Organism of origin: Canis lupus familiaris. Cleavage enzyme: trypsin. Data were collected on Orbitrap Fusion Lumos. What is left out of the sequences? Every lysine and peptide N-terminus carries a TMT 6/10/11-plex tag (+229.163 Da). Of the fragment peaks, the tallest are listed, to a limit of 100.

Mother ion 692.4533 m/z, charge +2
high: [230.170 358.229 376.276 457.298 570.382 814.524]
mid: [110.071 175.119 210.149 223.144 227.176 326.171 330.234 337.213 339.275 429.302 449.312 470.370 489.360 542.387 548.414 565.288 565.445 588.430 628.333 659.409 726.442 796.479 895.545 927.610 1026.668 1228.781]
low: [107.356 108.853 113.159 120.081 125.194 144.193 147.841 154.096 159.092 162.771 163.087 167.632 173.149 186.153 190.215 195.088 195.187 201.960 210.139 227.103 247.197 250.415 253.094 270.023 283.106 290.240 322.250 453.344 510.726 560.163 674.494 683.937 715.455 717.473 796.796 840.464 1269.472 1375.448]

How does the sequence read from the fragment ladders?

The precursor's neutral mass is 1382.892 Da, given m/z 692.4533 and charge 2+.

y ladder as read from the C-terminus, with water plus a proton (19.018) as the base:
y1 376.276: +357.258 = K(+229.16)
y2 489.360: +113.084 = L/I
y3 588.430: +99.070 = V
y4 717.473: +129.043 = E
y5 814.524: +97.051 = P
y6 927.610: +113.086 = L/I
y7 1026.668: +99.058 = V
Step from the last y ion to MH+: 357.23 = Q with the terminal +229.16

Take a proton (1.007) as the start and read the b series from the N-terminus:
b1 358.229: +357.222 = Q with the terminal +229.16
b2 457.298: +99.069 = V
b3 570.382: +113.084 = L/I
b5 796.479: +226.097 = a mass that would fit E + P
b6 895.545: +99.066 = V
Delta (MH+ - H2O - last b): 470.34 = a mass that would fit K(+229.16) + L/I

For the matched peptide, QVIPEVIK, the calculated mass is 1382.890 Da. Caveat: nothing in these steps tells L from I.

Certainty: 99%
Peak labels:
internal PE	227.10
cleaved tag	230.17
internal PEV	326.17
a1	330.23
b1	358.23
y1	376.28
a2	429.30
b2	457.30
y2	489.36
a3	542.39
b3	570.38
y3	588.43
prec-NH3^2+	683.94
y4	717.47
b5	796.48
y5	814.52
b6	895.55
y6	927.61
y7	1026.67